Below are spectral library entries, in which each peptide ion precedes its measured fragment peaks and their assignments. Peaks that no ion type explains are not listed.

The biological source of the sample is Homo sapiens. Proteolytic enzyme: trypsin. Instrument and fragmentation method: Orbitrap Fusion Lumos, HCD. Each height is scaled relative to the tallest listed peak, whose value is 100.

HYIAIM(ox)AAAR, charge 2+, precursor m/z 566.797
136.076/33 "imm Y"
175.118/21 "y1"
273.134/53 "a2"
301.129/100 "b2"
396.202/17 "b3-18"
414.211/17 "b3"
485.243/8 "b4"
534.801/63 "p-64^2"
598.325/6 "b5"
655.384/18 "y7-64"
719.387/37 "y7"
768.473/51 "y8-64"
832.470/75 "y8"
887.457/5 "b8"
931.539/24 "y9-64"
995.536/38 "y9"
Probability correct: 99%

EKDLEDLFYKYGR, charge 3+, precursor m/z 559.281
120.081/63 "imm F"
136.076/60 "imm Y"
175.117/24 "y1"
240.133/28 "b2-18"
355.159/15 "b3-18"
395.202/24 "y3"
417.218/14 "y6^2"
473.761/14 "y7^2"
523.297/22 "y4"
531.277/13 "y8^2"
553.279/100 "p-18^3"
595.795/26 "y9^2"
652.340/20 "y10^2"
652.838/20 "y10^2 M+1"
686.366/43 "y5"
709.852/71 "y11^2"
833.435/22 "y6"
946.506/11 "y7"
Probability correct: 99%

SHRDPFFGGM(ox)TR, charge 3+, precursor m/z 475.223
120.081/100 "imm F"
175.119/84 "y1"
225.097/18 "b2"
248.616/26 "b4^2"
297.143/26 "b5^2"
370.678/32 "b6^2"
473.246/64 "y5-64"
496.231/32 "b4"
537.242/75 "y5"
593.290/17 "b5"
620.318/41 "y6-64"
684.310/56 "y6"
740.350/40 "b6"
864.432/16 "y8-64"
Probability correct: 99%

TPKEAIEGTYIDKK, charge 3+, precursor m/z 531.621
129.102/100 "y1-18"
130.086/16 "y1-17"
136.076/54 "imm Y"
147.113/34 "y1"
171.113/15 "a2"
244.129/10 "internal-DK"
258.144/11 "internal-KE"
275.207/38 "y2"
333.693/13 "y5^2"
390.234/17 "y3"
412.728/12 "y7^2"
468.243/13 "y8-18^2"
477.247/12 "y8^2"
497.940/11 "y13^3"
503.321/12 "y4"
509.268/13 "b5-18"
525.615/38 "p-18^3"
527.280/36 "b5"
640.364/39 "b6"
666.380/33 "y5"
697.873/10 "y12^2"
698.378/12 "y12^2 M+1"
767.425/13 "y6"
769.413/16 "b7"
806.431/9 "y7-18"
824.450/43 "y7"
826.438/17 "b8"
927.481/16 "b9"
935.484/17 "y8-18"
953.498/21 "y8"
Probability correct: 99%

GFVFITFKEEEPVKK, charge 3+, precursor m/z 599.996
120.081/50 "imm F"
129.102/81 "y1-18"
130.086/11 "y1-17"
147.113/21 "y1"
177.102/100 "a2"
205.096/48 "b2"
275.207/9 "y2"
304.165/29 "b3"
471.328/12 "y4"
567.315/11 "y9^2"
617.836/46 "y10^2"
665.373/9 "b6"
674.380/40 "y11^2"
739.409/9 "y12-17^2"
747.912/85 "y12^2"
748.412/96 "y12^2 M+1"
797.446/60 "y13^2"
797.951/69 "y13^2 M+1"
1133.633/11 "y9"
1234.677/14 "y10"
Probability correct: 99%